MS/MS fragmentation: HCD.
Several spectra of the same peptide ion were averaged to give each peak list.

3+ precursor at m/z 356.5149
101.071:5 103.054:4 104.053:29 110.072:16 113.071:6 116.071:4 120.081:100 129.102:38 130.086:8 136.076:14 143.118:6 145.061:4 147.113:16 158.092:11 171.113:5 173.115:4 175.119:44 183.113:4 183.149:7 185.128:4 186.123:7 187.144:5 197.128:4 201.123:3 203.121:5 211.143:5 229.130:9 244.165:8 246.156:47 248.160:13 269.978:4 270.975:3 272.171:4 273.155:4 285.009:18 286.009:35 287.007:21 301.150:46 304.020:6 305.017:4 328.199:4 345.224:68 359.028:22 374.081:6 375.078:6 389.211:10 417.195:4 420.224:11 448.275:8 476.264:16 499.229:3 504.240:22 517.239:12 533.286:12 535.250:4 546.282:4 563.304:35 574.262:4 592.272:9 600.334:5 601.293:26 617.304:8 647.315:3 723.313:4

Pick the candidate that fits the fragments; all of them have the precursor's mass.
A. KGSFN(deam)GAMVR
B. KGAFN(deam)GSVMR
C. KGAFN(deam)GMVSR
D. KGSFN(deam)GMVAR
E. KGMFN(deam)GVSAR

(D)

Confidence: near certain, 99%
Fragment matches:
- 104.05: imm(M)
- 120.08: imm(F)
- 143.12: internal VA-CO
- 145.06: internal GS
- 158.09: y1-NH3
- 171.11: internal VA
- 173.12: y3^2
- 175.12: y1
- 186.12: b2
- 229.13: y2-NH3
- 246.16: y2
- 273.16: b3
- 328.20: y3-NH3
- 345.22: y3
- 420.22: b4
- 476.26: y4
- 517.24: b5-H2O
- 533.29: y5
- 535.25: b5
- 574.26: b6-H2O
- 592.27: b6
- 723.31: b7